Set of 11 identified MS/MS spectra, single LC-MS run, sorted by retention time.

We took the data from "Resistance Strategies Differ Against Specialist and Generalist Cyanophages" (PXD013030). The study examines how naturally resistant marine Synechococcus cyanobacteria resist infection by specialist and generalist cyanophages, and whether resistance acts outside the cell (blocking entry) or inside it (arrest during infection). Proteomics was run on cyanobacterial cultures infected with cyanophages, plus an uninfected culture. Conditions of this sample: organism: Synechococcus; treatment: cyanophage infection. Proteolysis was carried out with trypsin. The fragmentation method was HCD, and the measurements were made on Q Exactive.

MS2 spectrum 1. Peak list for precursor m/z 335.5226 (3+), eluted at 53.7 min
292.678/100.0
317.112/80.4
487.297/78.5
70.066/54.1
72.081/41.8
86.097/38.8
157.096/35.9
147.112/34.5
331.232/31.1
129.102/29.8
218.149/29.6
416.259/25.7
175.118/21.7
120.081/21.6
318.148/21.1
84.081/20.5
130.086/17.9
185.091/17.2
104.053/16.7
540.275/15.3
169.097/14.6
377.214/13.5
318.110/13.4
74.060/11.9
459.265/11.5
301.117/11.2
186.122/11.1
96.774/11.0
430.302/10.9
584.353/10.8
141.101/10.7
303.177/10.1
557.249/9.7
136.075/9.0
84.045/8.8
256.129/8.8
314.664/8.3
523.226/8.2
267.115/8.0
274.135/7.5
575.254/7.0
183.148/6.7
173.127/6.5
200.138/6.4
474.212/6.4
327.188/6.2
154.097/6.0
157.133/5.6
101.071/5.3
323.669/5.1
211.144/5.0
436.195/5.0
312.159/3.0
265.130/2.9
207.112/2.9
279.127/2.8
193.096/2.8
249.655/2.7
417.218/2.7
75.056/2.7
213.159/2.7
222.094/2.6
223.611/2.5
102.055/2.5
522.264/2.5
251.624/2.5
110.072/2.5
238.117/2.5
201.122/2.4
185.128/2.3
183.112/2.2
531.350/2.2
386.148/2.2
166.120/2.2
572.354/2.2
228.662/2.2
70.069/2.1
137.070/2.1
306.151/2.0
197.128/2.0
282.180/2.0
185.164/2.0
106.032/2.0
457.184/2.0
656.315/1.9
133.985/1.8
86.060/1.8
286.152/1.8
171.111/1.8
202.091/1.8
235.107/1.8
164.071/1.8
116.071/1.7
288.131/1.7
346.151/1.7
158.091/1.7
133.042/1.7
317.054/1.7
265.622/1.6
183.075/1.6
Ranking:
1) NC[+57.0215]KATVLAK	0.99
Explained peaks:
m/z 72.081: V immonium
m/z 74.060: y1++
m/z 84.081: K-NH3 immonium
m/z 86.097: L/I immonium
m/z 129.102: y1-H2O+
m/z 130.086: y1-NH3+
m/z 133.042: C(cam) immonium
m/z 147.112: y1+
m/z 166.120: y3++
m/z 200.138: y2-H2O+
m/z 201.122: y2-NH3+
m/z 202.091: b3++
m/z 218.149: y2+
m/z 279.127: b5-H2O++
m/z 288.131: b5++
m/z 331.232: y3+
m/z 386.148: b3-NH3+
m/z 430.302: y4+
m/z 457.184: b4-NH3+
m/z 474.212: b4+
m/z 531.350: y5+
m/z 557.249: b5-H2O+
m/z 575.254: b5+
m/z 656.315: b6-H2O+

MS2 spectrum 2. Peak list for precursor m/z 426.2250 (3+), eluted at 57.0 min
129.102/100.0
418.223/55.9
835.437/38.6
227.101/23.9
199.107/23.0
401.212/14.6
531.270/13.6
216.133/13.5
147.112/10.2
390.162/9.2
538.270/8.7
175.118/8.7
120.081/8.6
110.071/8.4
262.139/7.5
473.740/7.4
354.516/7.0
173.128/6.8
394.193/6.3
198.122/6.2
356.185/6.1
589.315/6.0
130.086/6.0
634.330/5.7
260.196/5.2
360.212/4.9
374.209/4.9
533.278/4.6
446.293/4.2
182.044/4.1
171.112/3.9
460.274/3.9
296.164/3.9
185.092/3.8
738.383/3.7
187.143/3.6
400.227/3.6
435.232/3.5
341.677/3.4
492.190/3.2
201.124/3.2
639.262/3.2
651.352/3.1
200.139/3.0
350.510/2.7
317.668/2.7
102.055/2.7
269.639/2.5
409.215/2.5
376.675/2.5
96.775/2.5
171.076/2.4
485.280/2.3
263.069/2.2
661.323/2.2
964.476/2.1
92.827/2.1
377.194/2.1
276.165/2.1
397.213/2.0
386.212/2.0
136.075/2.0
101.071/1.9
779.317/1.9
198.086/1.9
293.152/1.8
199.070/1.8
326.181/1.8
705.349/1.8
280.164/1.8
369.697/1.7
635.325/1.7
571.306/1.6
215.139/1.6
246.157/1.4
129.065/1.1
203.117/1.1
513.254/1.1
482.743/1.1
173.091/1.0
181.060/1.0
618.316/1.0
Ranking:
1) SKPEPSIHPER	0.99
Explained peaks:
m/z 102.055: E immonium
m/z 110.071: H immonium
m/z 173.128: internal SI-CO
m/z 175.118: y1+
m/z 185.092: internal PS
m/z 198.122: b2-H2O+
m/z 199.107: b2-NH3+
m/z 201.124: internal SI
m/z 216.133: b2+
m/z 227.101: internal PE
m/z 269.639: y4++
m/z 317.668: y5-NH3++
m/z 326.181: y5++
m/z 354.516: y9+++
m/z 369.697: y6++
m/z 397.213: y10+++
m/z 401.212: y3+
m/z 409.215: y7-H2O++
m/z 418.223: y7++
m/z 435.232: internal PSIH
m/z 473.740: y8-H2O++
m/z 482.743: y8++
m/z 531.270: y9++
m/z 538.270: y4+
m/z 634.330: y5-NH3+
m/z 651.352: y5+
m/z 661.323: internal PEPSIH
m/z 738.383: y6+
m/z 835.437: y7+
m/z 964.476: y8+

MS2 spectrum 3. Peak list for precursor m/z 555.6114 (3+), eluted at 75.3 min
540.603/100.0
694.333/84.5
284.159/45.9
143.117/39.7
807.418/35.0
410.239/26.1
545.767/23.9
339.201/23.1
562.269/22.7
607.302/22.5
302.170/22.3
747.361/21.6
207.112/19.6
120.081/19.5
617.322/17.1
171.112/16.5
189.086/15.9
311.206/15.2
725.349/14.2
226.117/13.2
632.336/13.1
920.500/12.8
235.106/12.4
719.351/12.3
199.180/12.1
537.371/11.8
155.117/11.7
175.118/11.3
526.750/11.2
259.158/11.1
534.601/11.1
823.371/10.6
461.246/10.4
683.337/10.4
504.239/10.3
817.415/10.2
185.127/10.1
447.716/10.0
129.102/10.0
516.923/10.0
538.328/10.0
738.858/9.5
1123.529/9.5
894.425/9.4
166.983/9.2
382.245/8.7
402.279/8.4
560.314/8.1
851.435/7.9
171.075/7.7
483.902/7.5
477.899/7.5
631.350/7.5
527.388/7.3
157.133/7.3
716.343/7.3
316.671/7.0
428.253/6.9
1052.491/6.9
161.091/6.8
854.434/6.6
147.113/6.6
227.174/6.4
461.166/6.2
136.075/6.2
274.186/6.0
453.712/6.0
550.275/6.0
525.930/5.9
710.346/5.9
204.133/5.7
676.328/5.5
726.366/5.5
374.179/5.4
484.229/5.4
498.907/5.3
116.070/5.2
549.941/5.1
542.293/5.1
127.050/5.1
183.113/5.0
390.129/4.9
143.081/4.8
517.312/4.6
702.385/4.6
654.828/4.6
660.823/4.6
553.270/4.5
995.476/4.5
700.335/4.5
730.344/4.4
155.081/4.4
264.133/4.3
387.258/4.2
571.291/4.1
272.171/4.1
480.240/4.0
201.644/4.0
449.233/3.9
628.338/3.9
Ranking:
1) AAVEKANSFDDDKVR	0.90
Explained peaks:
m/z 120.081: F immonium
m/z 143.081: b2+
m/z 175.118: y1+
m/z 201.644: y3++
m/z 259.158: y4++
m/z 274.186: y2+
m/z 316.671: y5++
m/z 402.279: y3+
m/z 447.716: y7++
m/z 517.312: y4+
m/z 632.336: y5+
m/z 747.361: y6+
m/z 894.425: y7+

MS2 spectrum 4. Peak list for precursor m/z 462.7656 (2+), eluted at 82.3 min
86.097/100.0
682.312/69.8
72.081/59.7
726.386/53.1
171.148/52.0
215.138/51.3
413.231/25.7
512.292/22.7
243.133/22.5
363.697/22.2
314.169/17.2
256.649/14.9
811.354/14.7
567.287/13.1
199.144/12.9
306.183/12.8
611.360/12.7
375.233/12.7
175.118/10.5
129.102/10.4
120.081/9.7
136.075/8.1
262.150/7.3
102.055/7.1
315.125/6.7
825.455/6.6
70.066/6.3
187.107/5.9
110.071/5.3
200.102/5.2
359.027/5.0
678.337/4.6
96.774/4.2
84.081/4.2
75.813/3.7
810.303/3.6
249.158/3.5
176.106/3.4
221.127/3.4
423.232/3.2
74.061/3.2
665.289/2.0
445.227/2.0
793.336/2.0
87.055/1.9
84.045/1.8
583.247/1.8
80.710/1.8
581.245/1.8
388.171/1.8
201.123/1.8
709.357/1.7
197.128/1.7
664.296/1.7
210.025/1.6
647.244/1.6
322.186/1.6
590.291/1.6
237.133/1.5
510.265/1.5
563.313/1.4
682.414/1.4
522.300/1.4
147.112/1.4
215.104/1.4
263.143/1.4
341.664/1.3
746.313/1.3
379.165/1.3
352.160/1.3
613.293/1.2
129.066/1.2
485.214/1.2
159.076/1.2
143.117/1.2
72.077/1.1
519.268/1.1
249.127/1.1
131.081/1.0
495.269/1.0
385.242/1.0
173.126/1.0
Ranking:
1) VVDVHISR	0.99
Explained peaks:
m/z 72.081: V immonium
m/z 86.097: L/I immonium
m/z 110.071: H immonium
m/z 171.148: a2+
m/z 173.126: internal IS-CO
m/z 175.118: y1+
m/z 199.144: b2+
m/z 201.123: internal IS
m/z 237.133: internal VH
m/z 256.649: y4++
m/z 262.150: y2+
m/z 306.183: y5++
m/z 314.169: b3+
m/z 352.160: internal DVH
m/z 363.697: y6++
m/z 375.233: y3+
m/z 413.231: y7++
m/z 495.269: y4-NH3+
m/z 512.292: y4+
m/z 611.360: y5+
m/z 709.357: y6-NH3+
m/z 726.386: y6+
m/z 825.455: y7+

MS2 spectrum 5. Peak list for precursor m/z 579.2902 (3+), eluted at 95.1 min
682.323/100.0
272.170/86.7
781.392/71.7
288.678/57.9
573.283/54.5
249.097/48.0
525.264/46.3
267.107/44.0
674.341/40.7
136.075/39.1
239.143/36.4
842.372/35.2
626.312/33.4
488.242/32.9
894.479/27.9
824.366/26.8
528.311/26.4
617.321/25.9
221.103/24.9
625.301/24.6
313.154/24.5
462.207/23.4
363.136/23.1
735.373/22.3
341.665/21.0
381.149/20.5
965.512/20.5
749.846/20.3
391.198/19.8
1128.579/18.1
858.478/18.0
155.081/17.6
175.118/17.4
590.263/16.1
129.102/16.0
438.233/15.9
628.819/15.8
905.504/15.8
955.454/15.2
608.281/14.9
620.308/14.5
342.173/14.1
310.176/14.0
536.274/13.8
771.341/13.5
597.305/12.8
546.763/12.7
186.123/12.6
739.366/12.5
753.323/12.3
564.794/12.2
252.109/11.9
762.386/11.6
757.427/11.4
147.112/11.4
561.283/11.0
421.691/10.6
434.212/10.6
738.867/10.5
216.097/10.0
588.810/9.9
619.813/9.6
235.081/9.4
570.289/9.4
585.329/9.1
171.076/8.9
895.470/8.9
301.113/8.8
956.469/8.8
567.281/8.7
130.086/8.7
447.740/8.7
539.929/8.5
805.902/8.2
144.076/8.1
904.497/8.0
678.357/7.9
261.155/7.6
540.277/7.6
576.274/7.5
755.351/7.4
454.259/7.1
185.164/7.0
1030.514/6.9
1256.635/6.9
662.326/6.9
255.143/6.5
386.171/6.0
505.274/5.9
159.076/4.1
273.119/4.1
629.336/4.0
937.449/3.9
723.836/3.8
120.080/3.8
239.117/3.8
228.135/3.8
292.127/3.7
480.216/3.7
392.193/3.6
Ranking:
1) EHNVQYAIVGHSEPR	0.99
Explained peaks:
m/z 136.075: Y immonium
m/z 175.118: y1+
m/z 228.135: internal VQ
m/z 239.117: a2+
m/z 249.097: b2-H2O+
m/z 252.109: internal HN
m/z 255.143: y2-NH3+
m/z 267.107: b2+
m/z 272.170: y2+
m/z 292.127: internal QY
m/z 313.154: y5++
m/z 341.665: y6++
m/z 342.173: internal NVQ
m/z 363.136: b3-H2O+
m/z 381.149: b3+
m/z 386.171: b6++
m/z 391.198: y7++
m/z 421.691: b7++
m/z 447.740: y8++
m/z 462.207: b4-H2O+
m/z 480.216: b4+
m/z 488.242: y4+
m/z 536.274: y14+++
m/z 564.794: y10++
m/z 573.283: parent-H2O+++
m/z 590.263: b5-H2O+
m/z 608.281: b5+
m/z 619.813: y11-H2O++
m/z 620.308: y11-NH3++
m/z 625.301: y5+
m/z 628.819: y11++
m/z 678.357: y12++
m/z 682.323: y6+
m/z 723.836: b13-H2O++
m/z 735.373: y13++
m/z 753.323: b6-H2O+
m/z 771.341: b6+
m/z 781.392: y7+
m/z 824.366: b7-H2O+
m/z 842.372: b7+
m/z 894.479: y8+
m/z 937.449: b8-H2O+
m/z 955.454: b8+
m/z 965.512: y9+
m/z 1128.579: y10+
m/z 1256.635: y11+

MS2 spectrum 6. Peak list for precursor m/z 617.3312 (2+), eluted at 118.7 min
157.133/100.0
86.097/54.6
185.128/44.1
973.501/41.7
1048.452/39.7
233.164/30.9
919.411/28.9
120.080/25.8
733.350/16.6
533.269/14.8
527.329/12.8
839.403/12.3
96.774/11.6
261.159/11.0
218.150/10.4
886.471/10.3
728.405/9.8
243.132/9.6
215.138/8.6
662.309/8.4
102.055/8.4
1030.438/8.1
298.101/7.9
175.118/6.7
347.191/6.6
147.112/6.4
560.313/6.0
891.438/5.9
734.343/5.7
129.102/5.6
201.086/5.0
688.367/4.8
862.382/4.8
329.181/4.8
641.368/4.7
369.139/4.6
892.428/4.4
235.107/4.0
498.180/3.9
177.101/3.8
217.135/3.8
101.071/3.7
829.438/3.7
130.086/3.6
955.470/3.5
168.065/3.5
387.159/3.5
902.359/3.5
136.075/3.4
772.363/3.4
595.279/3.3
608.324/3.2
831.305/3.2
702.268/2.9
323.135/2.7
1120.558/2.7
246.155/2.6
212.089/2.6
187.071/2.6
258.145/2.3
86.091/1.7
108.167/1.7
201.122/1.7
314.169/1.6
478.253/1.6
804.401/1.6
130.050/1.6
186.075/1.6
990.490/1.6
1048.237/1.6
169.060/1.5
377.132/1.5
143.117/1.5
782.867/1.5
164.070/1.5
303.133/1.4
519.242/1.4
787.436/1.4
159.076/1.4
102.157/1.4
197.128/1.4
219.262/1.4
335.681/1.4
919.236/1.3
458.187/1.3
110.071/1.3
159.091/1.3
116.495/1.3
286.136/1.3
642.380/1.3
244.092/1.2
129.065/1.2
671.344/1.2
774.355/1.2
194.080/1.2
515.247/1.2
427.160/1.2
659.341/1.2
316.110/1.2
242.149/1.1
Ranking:
1) LFSGTSNPALAR	0.99
Explained peaks:
m/z 86.097: L/I immonium
m/z 120.080: F immonium
m/z 175.118: y1+
m/z 233.164: a2+
m/z 246.155: y2+
m/z 261.159: b2+
m/z 478.253: y10-H2O++
m/z 527.329: y5+
m/z 608.324: parent-H2O++
m/z 641.368: y6+
m/z 728.405: y7+
m/z 886.471: y9+
m/z 973.501: y10+
m/z 1120.558: y11+
Likely interfering peptide: AIEGEAEWEAK (2+), giving y1+ 147.112, b2+ 185.128, y2+ 218.150, b3+ 314.169, y3+ 347.191, y4+ 533.269, y5+ 662.309, y6+ 733.350, y8+ 919.411, y9+ 1048.452

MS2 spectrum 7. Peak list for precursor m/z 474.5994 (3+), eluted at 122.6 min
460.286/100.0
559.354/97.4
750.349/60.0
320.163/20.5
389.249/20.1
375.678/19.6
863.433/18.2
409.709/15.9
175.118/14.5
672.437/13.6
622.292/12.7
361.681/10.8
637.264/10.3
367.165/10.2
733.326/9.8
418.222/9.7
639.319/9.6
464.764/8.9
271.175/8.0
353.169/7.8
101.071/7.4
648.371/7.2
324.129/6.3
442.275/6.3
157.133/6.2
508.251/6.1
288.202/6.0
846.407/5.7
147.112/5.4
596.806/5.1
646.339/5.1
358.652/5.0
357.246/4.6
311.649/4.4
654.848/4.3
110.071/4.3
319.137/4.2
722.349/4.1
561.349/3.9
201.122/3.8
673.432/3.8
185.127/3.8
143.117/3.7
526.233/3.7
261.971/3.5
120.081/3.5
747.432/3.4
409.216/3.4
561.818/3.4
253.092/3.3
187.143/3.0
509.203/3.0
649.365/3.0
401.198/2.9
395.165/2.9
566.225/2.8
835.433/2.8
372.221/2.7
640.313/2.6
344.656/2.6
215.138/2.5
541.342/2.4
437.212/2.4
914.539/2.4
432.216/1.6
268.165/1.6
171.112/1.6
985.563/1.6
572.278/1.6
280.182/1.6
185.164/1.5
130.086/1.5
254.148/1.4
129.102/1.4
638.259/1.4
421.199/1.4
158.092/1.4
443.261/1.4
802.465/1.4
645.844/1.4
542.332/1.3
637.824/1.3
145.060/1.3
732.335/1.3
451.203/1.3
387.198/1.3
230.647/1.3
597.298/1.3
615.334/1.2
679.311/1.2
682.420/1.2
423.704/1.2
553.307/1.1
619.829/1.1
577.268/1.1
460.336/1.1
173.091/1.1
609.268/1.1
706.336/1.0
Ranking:
1) IADHANQLVATIR	0.99
Explained peaks:
m/z 101.071: Q immonium
m/z 110.071: H immonium
m/z 143.117: internal VA-CO
m/z 157.133: a2+
m/z 158.092: y1-NH3+
m/z 171.112: internal VA
m/z 173.091: internal AT
m/z 175.118: y1+
m/z 185.127: b2+
m/z 187.143: internal TI-CO
m/z 215.138: internal TI
m/z 230.647: y4++
m/z 253.092: internal DH
m/z 271.175: y2-NH3+
m/z 280.182: y5++
m/z 288.202: y2+
m/z 311.649: b6++
m/z 324.129: internal ADH
m/z 367.165: b7-NH3++
m/z 372.221: y3-NH3+
m/z 375.678: b7++
m/z 389.249: y3+
m/z 395.165: internal ADHA
m/z 409.216: a4+
m/z 423.704: b8-NH3++
m/z 432.216: b8++
m/z 437.212: b4+
m/z 442.275: y4-H2O+
m/z 443.261: y4-NH3+
m/z 451.203: internal HANQ
m/z 460.286: y4+
m/z 508.251: b5+
m/z 541.342: y5-H2O+
m/z 542.332: y5-NH3+
m/z 553.307: y10-NH3++
m/z 559.354: y5+
m/z 561.818: y10++
m/z 615.334: b12-H2O++
m/z 622.292: b6+
m/z 645.844: y12-H2O++
m/z 646.339: y12-NH3++
m/z 654.848: y12++
m/z 672.437: y6+
m/z 732.335: b7-H2O+
m/z 733.326: b7-NH3+
m/z 750.349: b7+
m/z 835.433: a8+
m/z 846.407: b8-NH3+
m/z 863.433: b8+
m/z 914.539: y8+

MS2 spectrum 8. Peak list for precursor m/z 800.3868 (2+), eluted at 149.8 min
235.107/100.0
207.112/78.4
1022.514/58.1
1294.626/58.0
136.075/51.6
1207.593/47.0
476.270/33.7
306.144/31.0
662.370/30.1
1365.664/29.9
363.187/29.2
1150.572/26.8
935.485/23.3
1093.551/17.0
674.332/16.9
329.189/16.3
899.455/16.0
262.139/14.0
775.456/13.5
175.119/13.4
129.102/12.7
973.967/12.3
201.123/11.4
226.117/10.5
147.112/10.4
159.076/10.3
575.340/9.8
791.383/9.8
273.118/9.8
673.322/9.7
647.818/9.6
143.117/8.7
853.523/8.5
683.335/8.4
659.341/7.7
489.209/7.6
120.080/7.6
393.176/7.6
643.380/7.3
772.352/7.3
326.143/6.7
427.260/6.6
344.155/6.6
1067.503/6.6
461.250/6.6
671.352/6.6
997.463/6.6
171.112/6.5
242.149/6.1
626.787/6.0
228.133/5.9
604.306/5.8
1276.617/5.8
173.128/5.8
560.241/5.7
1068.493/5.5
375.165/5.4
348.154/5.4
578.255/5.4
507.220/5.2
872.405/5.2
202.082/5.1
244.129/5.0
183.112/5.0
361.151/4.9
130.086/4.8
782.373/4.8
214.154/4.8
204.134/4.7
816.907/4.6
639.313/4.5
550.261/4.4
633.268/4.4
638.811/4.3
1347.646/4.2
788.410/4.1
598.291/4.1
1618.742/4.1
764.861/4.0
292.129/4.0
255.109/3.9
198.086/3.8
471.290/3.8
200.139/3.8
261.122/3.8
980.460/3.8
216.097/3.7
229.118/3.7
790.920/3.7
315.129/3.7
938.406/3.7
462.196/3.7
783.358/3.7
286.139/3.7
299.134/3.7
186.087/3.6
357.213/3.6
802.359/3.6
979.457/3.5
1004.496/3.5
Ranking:
1) AYASGGASC[+57.0215]LSVLTDK	0.99
Explained peaks:
m/z 129.102: y1-H2O+
m/z 130.086: y1-NH3+
m/z 136.075: Y immonium
m/z 147.112: y1+
m/z 159.076: internal AS
m/z 173.128: internal LS-CO
m/z 183.112: internal LS-H2O
m/z 186.087: internal GGA
m/z 198.086: internal ASG-H2O
m/z 201.123: internal LS
m/z 202.082: internal SGG
m/z 207.112: a2+
m/z 216.097: internal ASG
m/z 235.107: b2+
m/z 244.129: y2-H2O+
m/z 262.139: y2+
m/z 273.118: internal ASGG
m/z 306.144: b3+
m/z 361.151: internal SC[+57.0215]L
m/z 363.187: y3+
m/z 375.165: b4-H2O+
m/z 393.176: b4+
m/z 476.270: y4+
m/z 489.209: b6-H2O+
m/z 507.220: b6+
m/z 550.261: a7+
m/z 560.241: b7-H2O+
m/z 575.340: y5+
m/z 578.255: b7+
m/z 604.306: y12++
m/z 638.811: y13-H2O++
m/z 639.313: y13-H2O++ M+1
m/z 647.818: y13++
m/z 662.370: y6+
m/z 674.332: y14-H2O++
m/z 683.335: y14++
m/z 764.861: y15++
m/z 775.456: y7+
m/z 791.383: parent-H2O++
m/z 935.485: y8+
m/z 938.406: b10+
m/z 1004.496: y9-H2O+
m/z 1022.514: y9+
m/z 1093.551: y10+
m/z 1150.572: y11+
m/z 1207.593: y12+
m/z 1276.617: y13-H2O+
m/z 1294.626: y13+
m/z 1347.646: y14-H2O+
m/z 1365.664: y14+

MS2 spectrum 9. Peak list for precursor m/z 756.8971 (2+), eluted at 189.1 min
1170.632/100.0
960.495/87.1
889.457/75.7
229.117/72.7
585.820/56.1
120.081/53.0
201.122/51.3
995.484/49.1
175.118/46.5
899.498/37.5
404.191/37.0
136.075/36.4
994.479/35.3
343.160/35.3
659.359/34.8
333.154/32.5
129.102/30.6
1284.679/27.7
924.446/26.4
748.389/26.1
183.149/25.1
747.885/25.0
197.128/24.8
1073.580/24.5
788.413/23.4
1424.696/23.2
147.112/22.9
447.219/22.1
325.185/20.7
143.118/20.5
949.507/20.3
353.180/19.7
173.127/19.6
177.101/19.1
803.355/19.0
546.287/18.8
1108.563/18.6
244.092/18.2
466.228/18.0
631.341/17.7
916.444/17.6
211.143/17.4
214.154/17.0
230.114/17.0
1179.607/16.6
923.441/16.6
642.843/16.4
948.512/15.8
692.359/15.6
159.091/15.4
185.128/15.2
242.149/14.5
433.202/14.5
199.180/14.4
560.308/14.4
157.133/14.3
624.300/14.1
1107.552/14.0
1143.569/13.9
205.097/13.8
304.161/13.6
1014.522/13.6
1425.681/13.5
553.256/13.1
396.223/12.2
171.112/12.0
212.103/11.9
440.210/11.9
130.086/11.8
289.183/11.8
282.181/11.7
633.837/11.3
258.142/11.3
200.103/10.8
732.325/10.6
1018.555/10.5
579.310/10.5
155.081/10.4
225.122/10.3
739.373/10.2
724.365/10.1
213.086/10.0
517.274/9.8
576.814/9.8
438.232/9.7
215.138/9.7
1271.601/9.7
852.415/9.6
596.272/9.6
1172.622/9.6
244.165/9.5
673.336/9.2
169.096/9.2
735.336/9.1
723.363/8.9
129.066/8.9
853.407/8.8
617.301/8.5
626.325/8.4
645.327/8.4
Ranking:
1) VENPLATELLEER	0.99
Explained peaks:
m/z 175.118: y1+
m/z 201.122: a2+
m/z 229.117: b2+
m/z 282.181: internal PLA
m/z 304.161: y2+
m/z 325.185: internal NPL
m/z 343.160: b3+
m/z 396.223: internal NPLA
m/z 433.202: y3+
m/z 440.210: b4+
m/z 546.287: y4+
m/z 576.814: y10-H2O++
m/z 585.820: y10++
m/z 633.837: y11-H2O++
m/z 642.843: y11++
m/z 747.885: parent-H2O++
m/z 748.389: parent-NH3++
m/z 788.413: y6+
m/z 889.457: y7+
m/z 960.495: y8+
m/z 1073.580: y9+
m/z 1170.632: y10+
m/z 1284.679: y11+

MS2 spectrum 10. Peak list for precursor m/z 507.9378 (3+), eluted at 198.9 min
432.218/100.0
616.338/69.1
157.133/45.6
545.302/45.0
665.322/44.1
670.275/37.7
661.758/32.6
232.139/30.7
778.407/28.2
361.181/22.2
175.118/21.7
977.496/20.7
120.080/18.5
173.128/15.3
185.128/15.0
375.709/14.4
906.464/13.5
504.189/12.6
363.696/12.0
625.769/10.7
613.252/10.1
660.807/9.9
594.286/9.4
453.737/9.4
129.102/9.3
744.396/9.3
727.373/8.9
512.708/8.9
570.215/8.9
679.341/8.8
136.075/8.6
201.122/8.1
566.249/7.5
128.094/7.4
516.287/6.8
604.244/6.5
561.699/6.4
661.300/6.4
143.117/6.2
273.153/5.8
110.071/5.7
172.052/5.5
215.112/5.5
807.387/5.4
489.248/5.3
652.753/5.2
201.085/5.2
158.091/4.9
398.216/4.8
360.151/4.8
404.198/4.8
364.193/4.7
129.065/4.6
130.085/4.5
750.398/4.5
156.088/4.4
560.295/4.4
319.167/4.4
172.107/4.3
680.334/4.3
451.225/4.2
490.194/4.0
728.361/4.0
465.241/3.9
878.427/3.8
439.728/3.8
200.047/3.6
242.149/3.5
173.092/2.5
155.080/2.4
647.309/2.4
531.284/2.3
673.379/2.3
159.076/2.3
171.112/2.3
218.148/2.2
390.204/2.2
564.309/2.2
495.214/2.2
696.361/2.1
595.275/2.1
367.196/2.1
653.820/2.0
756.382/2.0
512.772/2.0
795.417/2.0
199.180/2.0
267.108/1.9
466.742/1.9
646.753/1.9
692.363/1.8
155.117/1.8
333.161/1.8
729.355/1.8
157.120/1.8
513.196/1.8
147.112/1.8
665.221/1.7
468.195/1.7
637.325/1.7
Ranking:
1) VDLHEAIQAIAEGR	0.99
Explained peaks:
m/z 110.071: H immonium
m/z 157.133: internal AI-CO
m/z 158.091: y1-NH3+
m/z 173.092: internal EA-CO
m/z 175.118: y1+
m/z 185.128: internal AI
m/z 201.085: internal EA
m/z 215.112: y2-NH3+
m/z 232.139: y2+
m/z 242.149: internal IQ
m/z 267.108: internal HE
m/z 273.153: y5++
m/z 333.161: b6++
m/z 361.181: y3+
m/z 363.696: y7-H2O++
m/z 432.218: y4+
m/z 451.225: internal LHEA
m/z 453.737: b8++
m/z 465.241: b4+
m/z 495.214: internal DLHE
m/z 545.302: y5+
m/z 594.286: b5+
m/z 616.338: y6+
m/z 637.325: b12-NH3++
m/z 647.309: b6-H2O+
m/z 665.322: b6+
m/z 727.373: y7-NH3+
m/z 744.396: y7+
m/z 778.407: b7+
m/z 906.464: b8+
m/z 977.496: b9+

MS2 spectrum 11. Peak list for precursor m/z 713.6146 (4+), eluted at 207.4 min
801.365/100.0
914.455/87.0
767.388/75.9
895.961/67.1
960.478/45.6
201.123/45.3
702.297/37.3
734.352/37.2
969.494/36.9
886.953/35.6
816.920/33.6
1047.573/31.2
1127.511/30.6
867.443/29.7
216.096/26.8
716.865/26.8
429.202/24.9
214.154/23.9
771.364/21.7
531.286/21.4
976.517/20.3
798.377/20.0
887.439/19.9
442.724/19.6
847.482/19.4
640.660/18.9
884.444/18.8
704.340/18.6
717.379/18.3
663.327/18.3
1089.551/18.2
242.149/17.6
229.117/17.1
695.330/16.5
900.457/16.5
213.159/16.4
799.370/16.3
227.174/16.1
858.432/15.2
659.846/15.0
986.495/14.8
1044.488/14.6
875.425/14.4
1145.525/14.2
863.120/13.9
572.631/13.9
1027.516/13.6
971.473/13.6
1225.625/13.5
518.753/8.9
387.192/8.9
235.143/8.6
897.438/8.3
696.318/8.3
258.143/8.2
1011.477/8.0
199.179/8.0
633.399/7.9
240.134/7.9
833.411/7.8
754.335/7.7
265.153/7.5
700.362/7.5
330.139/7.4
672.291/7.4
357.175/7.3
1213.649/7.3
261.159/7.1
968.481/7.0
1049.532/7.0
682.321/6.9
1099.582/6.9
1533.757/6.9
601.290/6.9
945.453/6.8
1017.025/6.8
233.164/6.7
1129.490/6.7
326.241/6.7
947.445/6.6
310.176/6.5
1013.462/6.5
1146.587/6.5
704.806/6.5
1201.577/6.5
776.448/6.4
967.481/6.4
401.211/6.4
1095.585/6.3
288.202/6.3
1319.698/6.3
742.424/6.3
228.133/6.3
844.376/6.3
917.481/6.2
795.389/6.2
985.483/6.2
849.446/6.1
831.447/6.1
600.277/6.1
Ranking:
1) KQTGGDDVLFGTVTNGDVAEAIESATKK	0.90
Explained peaks:
m/z 201.123: internal TV
m/z 213.159: internal VL
m/z 216.096: internal TN
m/z 233.164: internal LF-CO
m/z 240.134: b2-NH3+
m/z 258.143: internal GTV
m/z 261.159: internal LF
m/z 601.290: b12-H2O++
m/z 659.846: b13++
m/z 702.297: b7+
m/z 716.865: y14++
m/z 717.379: y21+++
m/z 767.388: b15++
m/z 776.448: y7+
m/z 801.365: b8+
m/z 816.920: y16++
m/z 847.482: y8+
m/z 858.432: y17-H2O++
m/z 867.443: y17++
m/z 886.953: y18-H2O++
m/z 887.439: y18-NH3++
m/z 895.961: y18++
m/z 897.438: b9-NH3+
m/z 914.455: b9+
m/z 960.478: y19-H2O++
m/z 969.494: y19++
m/z 976.517: y9+
m/z 1017.025: y20-H2O++
m/z 1044.488: b10-NH3+
m/z 1047.573: y10+
m/z 1201.577: b12-H2O+
m/z 1533.757: b15+